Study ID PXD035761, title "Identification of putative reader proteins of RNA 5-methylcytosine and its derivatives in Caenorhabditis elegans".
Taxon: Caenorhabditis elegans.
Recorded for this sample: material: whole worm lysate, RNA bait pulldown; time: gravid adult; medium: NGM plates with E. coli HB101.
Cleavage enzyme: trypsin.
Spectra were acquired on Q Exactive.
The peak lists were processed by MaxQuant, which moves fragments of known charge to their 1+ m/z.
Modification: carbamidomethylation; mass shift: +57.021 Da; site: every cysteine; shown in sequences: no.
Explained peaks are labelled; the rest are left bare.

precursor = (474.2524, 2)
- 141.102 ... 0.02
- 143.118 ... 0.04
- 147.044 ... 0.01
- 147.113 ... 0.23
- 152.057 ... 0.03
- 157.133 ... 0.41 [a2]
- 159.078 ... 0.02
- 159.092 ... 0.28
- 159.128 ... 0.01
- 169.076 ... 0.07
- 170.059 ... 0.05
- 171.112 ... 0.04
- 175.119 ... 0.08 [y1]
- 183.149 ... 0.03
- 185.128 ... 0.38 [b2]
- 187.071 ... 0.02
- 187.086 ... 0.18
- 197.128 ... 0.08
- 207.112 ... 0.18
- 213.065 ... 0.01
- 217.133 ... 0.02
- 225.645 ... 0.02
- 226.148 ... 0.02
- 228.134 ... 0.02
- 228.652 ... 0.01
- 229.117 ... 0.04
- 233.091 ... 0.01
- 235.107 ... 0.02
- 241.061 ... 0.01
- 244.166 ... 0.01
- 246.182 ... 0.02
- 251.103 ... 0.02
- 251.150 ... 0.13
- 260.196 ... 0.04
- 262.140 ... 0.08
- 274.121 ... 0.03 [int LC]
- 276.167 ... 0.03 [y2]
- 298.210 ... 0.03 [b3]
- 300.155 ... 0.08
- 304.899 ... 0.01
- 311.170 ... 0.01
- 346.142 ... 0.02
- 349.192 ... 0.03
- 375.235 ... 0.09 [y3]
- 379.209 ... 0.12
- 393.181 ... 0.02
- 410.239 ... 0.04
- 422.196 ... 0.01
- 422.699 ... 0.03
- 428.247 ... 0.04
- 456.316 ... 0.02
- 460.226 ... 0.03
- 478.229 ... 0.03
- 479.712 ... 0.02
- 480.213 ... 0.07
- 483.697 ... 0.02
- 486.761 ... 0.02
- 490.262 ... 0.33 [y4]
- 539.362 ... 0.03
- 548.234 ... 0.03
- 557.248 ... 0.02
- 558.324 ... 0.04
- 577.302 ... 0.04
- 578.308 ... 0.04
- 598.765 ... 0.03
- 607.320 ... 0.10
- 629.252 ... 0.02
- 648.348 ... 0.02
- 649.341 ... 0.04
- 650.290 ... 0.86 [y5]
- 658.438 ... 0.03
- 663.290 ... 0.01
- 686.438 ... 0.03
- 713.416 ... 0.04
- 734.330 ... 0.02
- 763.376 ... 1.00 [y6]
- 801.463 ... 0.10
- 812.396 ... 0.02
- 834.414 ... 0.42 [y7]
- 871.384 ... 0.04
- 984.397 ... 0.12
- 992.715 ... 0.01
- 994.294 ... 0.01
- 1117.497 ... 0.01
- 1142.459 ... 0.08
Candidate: LALCDVTR
ID confidence: near certain, 99%
Alternative assignments: -
Mods: only the fixed ones; Formula: C39H70N12O13S; Intensity explained: 52%; Taxon: Caenorhabditis elegans; Observed mass: 946.490 Da; Residues the ladder does not order: none